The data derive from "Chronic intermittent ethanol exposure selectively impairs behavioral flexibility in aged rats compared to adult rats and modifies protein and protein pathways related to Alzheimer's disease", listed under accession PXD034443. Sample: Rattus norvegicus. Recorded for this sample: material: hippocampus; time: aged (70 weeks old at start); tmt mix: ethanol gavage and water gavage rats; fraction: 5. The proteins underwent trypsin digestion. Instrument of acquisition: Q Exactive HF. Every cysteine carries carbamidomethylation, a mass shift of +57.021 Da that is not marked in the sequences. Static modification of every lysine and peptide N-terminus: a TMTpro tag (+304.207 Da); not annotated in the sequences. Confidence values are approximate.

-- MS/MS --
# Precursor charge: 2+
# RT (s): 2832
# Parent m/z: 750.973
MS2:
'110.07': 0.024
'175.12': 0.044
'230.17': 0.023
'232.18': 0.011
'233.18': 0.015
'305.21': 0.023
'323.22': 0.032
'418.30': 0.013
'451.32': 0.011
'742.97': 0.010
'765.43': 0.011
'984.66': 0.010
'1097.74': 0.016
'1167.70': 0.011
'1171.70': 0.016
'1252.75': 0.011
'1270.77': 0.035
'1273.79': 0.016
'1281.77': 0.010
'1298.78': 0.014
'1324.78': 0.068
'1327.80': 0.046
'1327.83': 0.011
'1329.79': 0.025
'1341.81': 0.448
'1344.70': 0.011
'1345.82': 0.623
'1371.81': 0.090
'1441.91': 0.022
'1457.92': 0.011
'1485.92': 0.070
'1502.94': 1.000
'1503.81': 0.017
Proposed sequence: KFVLTER, 60%
Precursor neutral mass: 1499.931 Da
Labelled peaks: 175.12 [y1], 305.21 [tag ion]